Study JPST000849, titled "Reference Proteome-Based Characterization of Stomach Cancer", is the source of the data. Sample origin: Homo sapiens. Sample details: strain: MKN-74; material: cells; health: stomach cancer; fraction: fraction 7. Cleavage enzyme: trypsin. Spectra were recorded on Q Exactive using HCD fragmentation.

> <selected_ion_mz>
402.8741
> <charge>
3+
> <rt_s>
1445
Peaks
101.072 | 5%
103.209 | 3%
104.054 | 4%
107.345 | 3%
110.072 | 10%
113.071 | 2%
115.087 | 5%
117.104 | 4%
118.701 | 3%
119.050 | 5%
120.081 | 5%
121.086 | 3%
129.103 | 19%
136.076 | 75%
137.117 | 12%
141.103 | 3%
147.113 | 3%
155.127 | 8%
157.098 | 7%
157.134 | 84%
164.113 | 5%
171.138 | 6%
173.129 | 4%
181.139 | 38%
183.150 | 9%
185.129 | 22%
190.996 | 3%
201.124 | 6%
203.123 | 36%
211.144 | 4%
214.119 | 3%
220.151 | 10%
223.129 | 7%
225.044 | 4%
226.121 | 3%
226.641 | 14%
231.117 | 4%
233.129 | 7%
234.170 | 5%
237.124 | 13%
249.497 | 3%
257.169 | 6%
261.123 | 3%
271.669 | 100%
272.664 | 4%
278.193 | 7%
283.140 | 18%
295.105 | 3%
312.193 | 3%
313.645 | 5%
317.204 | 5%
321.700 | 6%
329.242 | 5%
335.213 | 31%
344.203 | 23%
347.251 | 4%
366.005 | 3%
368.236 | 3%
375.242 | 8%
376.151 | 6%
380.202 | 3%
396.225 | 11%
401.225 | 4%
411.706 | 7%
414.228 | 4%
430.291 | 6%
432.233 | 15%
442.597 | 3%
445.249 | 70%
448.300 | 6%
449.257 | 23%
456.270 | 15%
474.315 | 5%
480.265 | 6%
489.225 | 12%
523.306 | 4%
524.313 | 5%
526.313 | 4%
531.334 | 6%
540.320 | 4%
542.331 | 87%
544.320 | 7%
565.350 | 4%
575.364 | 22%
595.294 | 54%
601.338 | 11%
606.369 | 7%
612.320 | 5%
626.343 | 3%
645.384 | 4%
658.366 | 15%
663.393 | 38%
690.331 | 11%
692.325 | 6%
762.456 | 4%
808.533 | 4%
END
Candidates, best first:
1. GR[+6.0201]PYDYNGPR[+6.0201] (prob. 99%)
Elemental formula: C40[13C]12H75N17O16
Monoisotopic mass: 1205.5980 Da
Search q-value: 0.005
Species: Homo sapiens
Neutral mass: 1205.600 Da
Residues the ladder does not order: G1-R2
Assignments: imm(Y) = 136.076; y1-NH3 = 164.113; y1 = 181.139; b2-NH3 = 203.123; b2 = 220.151; y2 = 278.193; b3 = 317.204; y3 = 335.213; int. PYD = 376.151; y4-NH3 = 432.233; y4 = 449.257; b4 = 480.265; b5 = 595.294; y5 = 612.320